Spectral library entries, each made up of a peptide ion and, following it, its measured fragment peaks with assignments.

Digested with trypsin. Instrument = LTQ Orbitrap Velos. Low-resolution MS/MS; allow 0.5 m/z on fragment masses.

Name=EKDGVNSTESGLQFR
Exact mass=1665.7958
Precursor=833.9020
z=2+
m/z (Th)     Relative     annotation
258.15       2            b2+
322.18       3            y2+
337.22       2
355.15       4            b3-H2O+
373.24       3            b3+
434.19       2
450.25       8            y3+
458.34       2
483.19       2
493.26       2
511.24       5            b5-H2O+
529.29       2            b5+
561.21       2
563.39       3            y4+
587.45       2
588.31       3
608.35       3
620.33       8            y5+
621.38       4            y5+ isotope
625.36       4            b6-H2O+
626.37       3
643.34       4            b6+
670.31       3
687.42       3
688.36       2
695.32       2
707.37       19           y6+
708.32       8            y6+ isotope
717.37       2
718.34       3
719.44       3
733.41       2
759.39       3
760.50       4
761.36       2
769.52       13           y14++
770.39       6
771.39       5
772.38       3
773.43       3
774.48       3
775.40       3
777.39       2
781.67       2
788.49       3
789.42       5
790.41       8
791.46       4
795.29       3
796.54       2
797.48       3
798.48       5
799.44       5
800.38       4
801.41       3
802.45       4
803.49       4
804.57       3
805.50       3
806.62       4
807.49       7
808.35       3
811.12       3
812.13       4
813.12       3
814.08       2
815.55       31
816.47       60
817.39       26
818.41       7
819.41       2
825.01       100          precursor-H2O++
825.90       18
836.39       3            y7+
937.47       11           y8+
938.43       5            y8+ isotope
942.39       2            b9-H2O+
943.36       2
960.39       4            b9+
961.42       2            b9+ isotope
1024.42      16           y9+
1025.46      9            y9+ isotope
1026.44      3
1047.45      2            b10+
1107.49      7
1108.48      3
1121.49      3            y10-NH3+
1122.54      2            y10-NH3+ isotope
1138.47      27           y10+
1139.47      18           y10+ isotope
1140.58      5
1194.50      4
1195.45      3
1237.56      2            y11+
1294.59      9            y12+
1295.56      7            y12+ isotope
1296.60      2
1409.68      10           y13+
1410.68      6            y13+ isotope
1411.65      3
Estimated confidence: almost certain, 99%

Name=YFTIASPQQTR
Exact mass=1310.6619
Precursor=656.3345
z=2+
m/z (Th)     Relative     annotation
283.13       8            a2+
311.13       9            b2+
394.20       12           b3-H2O+
395.19       14
411.28       6
412.22       13           b3+
453.23       10
465.25       6
471.27       8
479.29       6
483.39       9
492.43       24
497.32       8            a4+
501.39       10           y9++
507.16       24           b4-H2O+
508.27       7
525.31       8            b4+
526.29       6
527.34       16
548.46       6
549.36       10
555.52       6
556.47       7
557.36       6
566.05       6
567.16       9
568.21       9
569.22       7
576.36       6
578.30       29           b5-H2O+
579.27       8            b5-H2O+ isotope
589.41       6
590.45       8
591.46       9
593.43       6
594.35       7
595.41       6
596.32       22           b5+
597.40       9            b5+ isotope
598.51       8
599.38       7
601.47       6
602.48       7
603.51       7
604.52       9
605.56       8
606.41       6
609.46       11
610.46       14
611.40       17
612.36       19
615.12       8
616.04       8
617.11       7
618.11       12
619.07       33
620.02       22
621.06       12
622.09       8
623.08       8
624.05       14
625.10       13
626.02       14
627.16       14
628.07       19
629.32       63           y5+
630.29       12           y5+ isotope
631.22       11
632.44       14
633.57       15
634.43       10
635.53       7
637.15       48
638.18       100
639.08       46
640.03       12
641.04       8
642.07       8
643.12       15
644.29       13
645.69       29
646.52       69
647.39       75           precursor-H2O++
665.31       10           b6-H2O+
666.31       7
683.33       7            b6+
703.34       6
716.34       82           y6+
717.35       15           y6+ isotope
744.51       8
768.43       6
769.41       8            y7-H2O+
787.37       69           y7+
788.37       17           y7+ isotope
816.48       7
817.39       6
900.46       14           y8+
1001.49      24           y9+
1002.46      8            y9+ isotope
1053.44      6
Estimated confidence: almost certain, 99%

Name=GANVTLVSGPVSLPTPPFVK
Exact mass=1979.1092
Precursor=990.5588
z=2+
m/z (Th)     Relative     annotation
484.33       9
521.33       8
538.25       13           b6-H2O+
539.24       12
556.30       14           b6+
587.29       54           y5+
588.36       16           y5+ isotope
625.39       7
637.35       15           b7-H2O+
638.31       32           b7-NH3+
639.33       11           b7-NH3+ isotope
655.35       28           b7+
656.34       12           b7+ isotope
664.06       10
717.32       8
724.31       17           b8-H2O+
725.36       20           b8-NH3+
726.34       8            b8-NH3+ isotope
742.38       34           b8+
743.33       13           b8+ isotope
767.41       8            y7-H2O+
781.38       18           b9-H2O+
782.41       10
785.41       82           y7+
786.42       31           y7+ isotope
787.39       8
799.39       16           b9+
800.39       9            b9+ isotope
813.53       9
821.52       8
831.30       8
840.57       13
898.55       30           y8+
899.49       15           y8+ isotope
918.61       7
919.82       9
924.55       9
926.59       7            y18++
937.66       13
944.64       9
945.52       12
946.45       10
953.72       9
954.57       9
955.59       15
958.67       12
959.60       8
960.69       13
961.63       7
962.58       7
963.47       11
964.58       16
965.56       9
966.62       8
967.58       17
968.56       17
969.45       50
970.43       36
971.63       24
972.63       38
973.51       27
974.54       7
975.55       13
977.46       7            b11-H2O+
978.46       14           b11-NH3+
979.43       8            b11-NH3+ isotope
1010.37      7
1082.53      17           b12+
1083.46      8            b12+ isotope
1115.66      7
1148.52      9
1149.63      8
1163.82      7
1164.72      10
1177.44      20
1178.55      17
1179.55      10
1181.61      67           y11+
1182.59      43           y11+ isotope
1183.69      11
1195.58      34           b13+
1196.57      19           b13+ isotope
1221.70      11
1223.16      8
1238.63      90           y12+
1239.61      57           y12+ isotope
1240.61      14
1271.94      11
1325.60      100          y13+
1326.61      80           y13+ isotope
1327.67      25
1378.79      10
1379.66      8
1393.68      30           b15+
1394.68      21           b15+ isotope
1424.70      36           y14+
1425.74      33           y14+ isotope
1426.80      11
1537.85      7            y15+
1538.86      7            y15+ isotope
Estimated confidence: almost certain, 99%

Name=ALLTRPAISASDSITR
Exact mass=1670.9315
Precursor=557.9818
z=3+
m/z (Th)     Relative     annotation
185.09       6
201.12       3
272.15       3
276.20       3            y2+
298.23       3            b3+
331.15       16
341.27       4
375.32       4
389.36       5            y3+
409.65       5
418.93       20           y8++ or b8++
430.29       8
453.55       5
454.39       6
458.38       3
462.48       9            b9++
475.54       5
476.37       10           y4+
477.38       4            y4+ isotope
479.71       3
484.53       4
487.48       3
488.97       20           b10-H2O++
490.05       6
490.95       5
495.33       4
496.92       5
498.03       14           b10++
501.19       4
508.60       3
512.35       3
513.40       17
514.39       33
515.46       5
516.50       3
518.63       3
519.60       3
520.47       3
522.15       7
523.13       5
526.45       6
527.58       4
528.53       3
530.46       5
531.43       5
532.49       7
534.46       5
536.58       4
537.54       3
538.57       6
539.49       14
540.44       15
541.54       19           b11++
542.56       4
543.50       4
544.70       7
546.09       23
547.02       4
548.08       21
549.02       21
549.88       3
550.61       3
591.41       13           y5+
592.41       4            y5+ isotope
598.77       6
599.55       5
600.38       5
613.51       4
633.55       4
637.64       7
642.20       7
643.05       4
648.69       4
659.62       5
666.57       6
678.26       37           y6+
679.19       13           y6+ isotope
684.49       17
685.44       10
686.56       6
688.05       31           y13++
690.09       5
699.52       3
723.55       4            b7+
729.08       8
730.28       5
734.29       40
735.18       28
736.04       15
743.60       5
744.64       100          y14++
745.49       7
749.51       11           y7+
783.54       17
784.63       8
787.55       4
818.55       3
836.52       18           y8+
837.57       5            y8+ isotope
887.47       3
Estimated confidence: almost certain, 99%

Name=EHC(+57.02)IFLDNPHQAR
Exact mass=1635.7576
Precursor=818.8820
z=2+
m/z (Th)     Relative     annotation
246.06       3            y2+
267.09       4            b2+
374.22       5            y3+
409.13       12           b3-H2O+
427.14       12           b3+
431.04       5
494.19       4            y4-NH3+
511.27       4            y4+
522.17       14           b4-H2O+
523.17       4
540.18       6            b4+
608.30       38           y5+
609.31       14           y5+ isotope
626.10       3
641.31       4
643.42       4
651.44       4
656.37       4
669.28       16           b5-H2O+
670.41       6            b5-H2O+ isotope
671.35       5
672.38       8
677.16       4
686.04       28           y11++
687.16       13
688.30       6
699.49       4
700.48       7
712.32       6
713.47       6
714.39       5
722.33       56           y6+
723.32       19           y6+ isotope
724.34       5
727.38       4
729.40       5
742.44       4
743.39       8
744.41       7
745.46       10           y12-H2O++
746.54       4
754.49       13           y12++
755.33       7
756.36       6
757.36       4
759.50       8
760.48       4
764.49       5
765.44       4
766.55       4
772.42       5
773.41       10
774.39       10
775.38       6
781.38       5
782.44       11
783.42       10
784.36       6
787.50       4
788.47       5
789.57       5
791.48       4
792.54       5
793.34       4
795.69       4
796.68       6
799.40       24
800.45       58           b6+
801.45       70
802.39       14
803.44       4
808.94       22
809.96       100          precursor-H2O++
810.86       10
837.33       28           y7+
838.36       10           y7+ isotope
897.35       17           b7-H2O+
898.35       10           b7-H2O+ isotope
915.36       19           b7+
916.46       6            b7+ isotope
928.40       4
950.41       22           y8+
951.44       11           y8+ isotope
1011.36      12           b8-H2O+
1012.45      6
1029.39      11           b8+
1030.41      6            b8+ isotope
1097.49      37           y9+
1098.51      22           y9+ isotope
1099.51      5
1210.58      12           y10+
1211.57      8            y10+ isotope
1245.42      4            b10-H2O+
1246.57      4            b10-NH3+
1263.54      3            b10+
1370.56      12           y11+
1371.58      8            y11+ isotope
1372.61      3
1373.56      5            b11-H2O+
1374.50      4
Estimated confidence: almost certain, 99%